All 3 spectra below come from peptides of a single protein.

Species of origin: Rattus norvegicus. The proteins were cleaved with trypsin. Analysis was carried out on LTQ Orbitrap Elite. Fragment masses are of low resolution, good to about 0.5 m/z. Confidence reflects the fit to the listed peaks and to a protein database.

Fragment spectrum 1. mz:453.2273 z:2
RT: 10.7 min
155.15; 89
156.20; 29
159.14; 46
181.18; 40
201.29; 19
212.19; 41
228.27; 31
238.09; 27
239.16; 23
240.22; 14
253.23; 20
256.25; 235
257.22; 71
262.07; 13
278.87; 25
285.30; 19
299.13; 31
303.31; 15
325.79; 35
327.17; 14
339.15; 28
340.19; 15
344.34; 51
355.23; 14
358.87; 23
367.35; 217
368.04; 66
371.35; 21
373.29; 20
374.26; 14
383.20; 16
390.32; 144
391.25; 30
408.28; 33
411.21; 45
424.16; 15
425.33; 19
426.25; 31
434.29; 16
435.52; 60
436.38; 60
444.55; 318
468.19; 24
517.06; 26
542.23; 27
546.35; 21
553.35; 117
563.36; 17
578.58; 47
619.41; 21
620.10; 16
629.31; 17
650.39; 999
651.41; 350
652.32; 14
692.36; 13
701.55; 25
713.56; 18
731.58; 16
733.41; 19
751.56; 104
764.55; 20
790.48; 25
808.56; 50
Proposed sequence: PGTPYSQR
P(correct): 0.99
Fragment annotation:
155.15	b2
228.27	a3
256.25	b3
325.79	y5^2
367.35	y6-18^2
373.29	y3-17
390.32	y3
391.25	y3 iso1
444.55	precursor-18^2
553.35	y4
650.39	y5
651.41	y5 iso1
751.56	y6
790.48	y7-18
808.56	y7

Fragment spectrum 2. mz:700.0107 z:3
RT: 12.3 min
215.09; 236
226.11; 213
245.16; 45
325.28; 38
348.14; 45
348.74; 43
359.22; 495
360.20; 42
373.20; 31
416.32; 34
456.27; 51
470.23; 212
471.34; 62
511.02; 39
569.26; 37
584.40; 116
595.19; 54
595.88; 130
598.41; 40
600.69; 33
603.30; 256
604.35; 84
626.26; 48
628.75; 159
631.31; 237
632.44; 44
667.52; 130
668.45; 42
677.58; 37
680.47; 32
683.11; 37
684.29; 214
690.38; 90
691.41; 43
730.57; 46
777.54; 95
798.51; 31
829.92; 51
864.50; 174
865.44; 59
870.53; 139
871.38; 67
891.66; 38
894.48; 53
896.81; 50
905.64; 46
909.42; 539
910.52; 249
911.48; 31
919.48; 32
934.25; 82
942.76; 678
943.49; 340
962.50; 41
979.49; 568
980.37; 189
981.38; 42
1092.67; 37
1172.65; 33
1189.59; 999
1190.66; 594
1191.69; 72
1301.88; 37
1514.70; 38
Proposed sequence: DVPKPM[Oxidation]PQPIDSSSPFPKD
P(correct): 0.90
Fragment annotation:
215.09	b2
245.16	y2-17
359.22	y3
360.20	y3 iso1
603.30	y5
604.35	y5 iso1
628.75	y17^3
684.29	b6
690.38	y6
691.41	y6 iso1
777.54	y7
829.92	y15^2
864.50	y8
865.44	y8 iso1
870.53	b16^2
909.42	b8
910.52	b8 iso1
942.76	y17^2
979.49	y9
980.37	y9 iso1
1092.67	y10
1189.59	y11
1190.66	y11 iso1

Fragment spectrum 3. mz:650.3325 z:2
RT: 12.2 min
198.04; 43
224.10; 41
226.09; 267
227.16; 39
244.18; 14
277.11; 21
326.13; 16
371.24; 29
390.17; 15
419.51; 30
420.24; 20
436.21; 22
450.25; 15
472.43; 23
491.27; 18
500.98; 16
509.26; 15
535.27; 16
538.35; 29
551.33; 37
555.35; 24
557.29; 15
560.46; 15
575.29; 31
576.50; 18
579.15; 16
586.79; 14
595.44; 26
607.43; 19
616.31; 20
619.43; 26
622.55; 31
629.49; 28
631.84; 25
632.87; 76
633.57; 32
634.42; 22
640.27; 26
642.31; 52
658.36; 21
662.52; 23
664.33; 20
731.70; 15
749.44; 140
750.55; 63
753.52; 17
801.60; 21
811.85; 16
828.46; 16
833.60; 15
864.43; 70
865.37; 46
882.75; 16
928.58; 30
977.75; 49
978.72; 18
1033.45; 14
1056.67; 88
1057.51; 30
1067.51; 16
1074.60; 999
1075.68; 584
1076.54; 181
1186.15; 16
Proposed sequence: PQPIDSSSPFPK
P(correct): 0.99
Fragment annotation:
226.09	b2
244.18	y2
436.21	b4
551.33	b5
575.29	y5
662.52	y6
749.44	y7
750.55	y7 iso1
864.43	y8
865.37	y8 iso1
1056.67	b10 or y10-18
1074.60	y10
1075.68	y10 iso1

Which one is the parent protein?
Caprin family member 2 (Caprin2, A0ABK0M449).

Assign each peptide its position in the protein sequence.
DVPKPMPQPIDSSSPFPKD (592-610), PQPIDSSSPFPK (598-609), PGTPYSQR (902-909).

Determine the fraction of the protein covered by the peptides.
Together they cover 27 out of 1119 residues (2%).